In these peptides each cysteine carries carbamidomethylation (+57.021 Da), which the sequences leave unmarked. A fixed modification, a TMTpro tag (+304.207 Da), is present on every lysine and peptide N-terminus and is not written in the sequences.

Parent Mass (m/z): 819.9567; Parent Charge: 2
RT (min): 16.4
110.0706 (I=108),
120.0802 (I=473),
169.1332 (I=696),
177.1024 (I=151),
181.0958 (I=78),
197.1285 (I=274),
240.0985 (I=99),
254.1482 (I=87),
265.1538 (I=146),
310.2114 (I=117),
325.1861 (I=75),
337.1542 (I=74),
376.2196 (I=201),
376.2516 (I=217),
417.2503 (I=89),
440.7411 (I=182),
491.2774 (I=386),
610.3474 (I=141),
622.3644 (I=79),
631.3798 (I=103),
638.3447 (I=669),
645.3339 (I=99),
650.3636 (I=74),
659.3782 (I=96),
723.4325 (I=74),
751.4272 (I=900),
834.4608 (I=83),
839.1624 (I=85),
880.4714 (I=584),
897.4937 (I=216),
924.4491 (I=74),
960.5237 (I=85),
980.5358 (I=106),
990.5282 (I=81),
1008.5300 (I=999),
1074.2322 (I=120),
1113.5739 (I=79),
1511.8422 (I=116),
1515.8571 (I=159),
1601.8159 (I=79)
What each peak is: 120.0802 is F immonium | 169.1332 is internal PV-CO | 197.1285 is internal PV | 265.1538 is y2 | 310.2114 is internal PVL | 325.1861 is internal QPV | 376.2516 is b1 | 417.2503 is y4-H2O | 491.2774 is b2 | 610.3474 is a3 | 631.3798 is y6 | 638.3447 is b3 | 723.4325 is a4 | 751.4272 is b4 | 880.4714 is b5 | 980.5358 is a6 | 990.5282 is b6-H2O | 1008.5300 is b6
Peptide call: ADFLEQPVLGFV
Reliability: confident
PTMs: only the fixed ones | Chemical formula: C72[13C]7H120N14[15N]2O21 | Precursor error: -0.1 ppm | Matched intensity: 72% | Protein: Band 3 anion transport protein (SLC4A1, P02730) | Species: Homo sapiens | Observed mass: 1637.899 Da | Order not fixed by the main ion series: P7-G10, F11-V12

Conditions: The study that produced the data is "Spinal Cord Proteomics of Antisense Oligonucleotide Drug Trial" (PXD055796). The origin of the sample is Homo sapiens. Recorded for this sample: run type: fraction series; material: spinal cord tissue; extract: high-pH reversed-phase peptide fraction; fraction: 86. The protease used was trypsin. Spectra were recorded on Orbitrap Astral using HCD fragmentation.